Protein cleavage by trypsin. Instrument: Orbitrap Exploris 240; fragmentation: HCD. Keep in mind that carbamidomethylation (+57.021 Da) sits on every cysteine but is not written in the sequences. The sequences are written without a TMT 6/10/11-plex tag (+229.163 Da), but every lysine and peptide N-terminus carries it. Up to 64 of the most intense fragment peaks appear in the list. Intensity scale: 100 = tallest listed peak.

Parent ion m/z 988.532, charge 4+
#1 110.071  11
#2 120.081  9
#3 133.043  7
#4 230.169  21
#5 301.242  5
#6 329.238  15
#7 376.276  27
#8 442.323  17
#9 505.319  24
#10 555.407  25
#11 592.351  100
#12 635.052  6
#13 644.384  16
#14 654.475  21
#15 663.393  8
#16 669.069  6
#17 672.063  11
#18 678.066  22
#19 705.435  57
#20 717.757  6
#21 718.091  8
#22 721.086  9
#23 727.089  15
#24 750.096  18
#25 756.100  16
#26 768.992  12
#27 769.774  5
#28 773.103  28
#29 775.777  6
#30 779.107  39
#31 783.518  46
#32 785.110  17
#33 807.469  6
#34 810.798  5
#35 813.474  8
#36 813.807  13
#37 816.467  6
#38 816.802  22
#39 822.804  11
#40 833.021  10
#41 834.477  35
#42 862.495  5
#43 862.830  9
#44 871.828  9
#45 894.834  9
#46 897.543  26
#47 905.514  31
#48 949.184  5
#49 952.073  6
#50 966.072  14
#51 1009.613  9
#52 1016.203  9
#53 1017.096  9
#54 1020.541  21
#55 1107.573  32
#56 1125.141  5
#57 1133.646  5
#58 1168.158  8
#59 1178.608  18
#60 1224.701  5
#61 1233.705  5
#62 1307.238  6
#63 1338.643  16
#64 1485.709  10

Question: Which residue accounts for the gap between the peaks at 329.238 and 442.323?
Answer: Subtraction gives 113.085, which matches the residue mass of leucine or isoleucine (L/I) (113.084).

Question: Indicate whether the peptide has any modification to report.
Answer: None.

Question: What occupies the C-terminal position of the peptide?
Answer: Lysine, symbol K.

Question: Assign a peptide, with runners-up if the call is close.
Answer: VLIVEPEGIKQEHTFSSLFCASDAEISEK 0.99

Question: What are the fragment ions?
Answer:
y3 592.351
y4 705.435
b5 783.518
y5 834.477
y8 1107.573
y6 905.514
y1 376.276
b12++ 897.543
b3 555.407
y2 505.319
b14+++ 678.066
b4 654.475
whole tag 230.169
y7 1020.541
y9 1178.608
b2 442.323
b17+++ 785.110
y10 1338.643
b16+++ 756.100
b13+++ 644.384
b15+++ 727.089
b1 329.238
b13++ 966.072
b10++ 768.992
b18+++ 822.804
imm(H) 110.071
b11++ 833.021
y11 1485.709
b19+++ 871.828
b23+++ 1016.203
imm(F) 120.081
b7 1009.613
b17-H2O++ 1168.158
imm(C(cam)) 133.043
b19++ 1307.238
y5-H2O 816.467
b18++ 1233.705
b16-NH3++ 1125.141
b16++ 1133.646
a1 301.242
b18-H2O++ 1224.701

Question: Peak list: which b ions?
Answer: b1, b2, b3, b4, b5, b7, b10, b11, b12, b13, b14, b15, b16, b17, b18, b19 and b23.

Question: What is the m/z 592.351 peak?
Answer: The annotation at m/z 592.351 is y3, which stands for the last 3 residues (SEK), charge 1+.